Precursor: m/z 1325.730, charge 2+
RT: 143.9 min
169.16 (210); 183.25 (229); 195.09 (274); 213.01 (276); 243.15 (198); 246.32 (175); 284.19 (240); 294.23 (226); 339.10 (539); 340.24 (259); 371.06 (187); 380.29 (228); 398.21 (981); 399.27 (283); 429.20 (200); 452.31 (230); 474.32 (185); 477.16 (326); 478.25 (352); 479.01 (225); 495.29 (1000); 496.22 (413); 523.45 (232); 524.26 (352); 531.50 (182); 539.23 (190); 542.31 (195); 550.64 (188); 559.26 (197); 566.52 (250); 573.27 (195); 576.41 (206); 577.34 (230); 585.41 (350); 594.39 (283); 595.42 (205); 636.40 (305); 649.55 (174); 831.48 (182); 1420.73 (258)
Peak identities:
478.25 b5-H2O
1420.73 y14
577.34 b6-H2O
573.27 y5
371.06 a4
474.32 y4
246.32 y2
Proposed peptide: (carb)-LGANPVPLQLAIGAEEGFTGVVDLVK [40%]; else something unlisted [60%]
Neutral mass: 2649.445 Da

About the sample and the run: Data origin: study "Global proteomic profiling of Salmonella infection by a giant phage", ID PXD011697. The sample: organism: Salmonella enterica serovar Typhimurium; material: cells; medium: M9CA medium with glucose. Peptides were generated by digestion with trypsin. Measurements were performed with Orbitrap Fusion Lumos as the instrument. The fragment scans are low resolution (about ±0.5 m/z).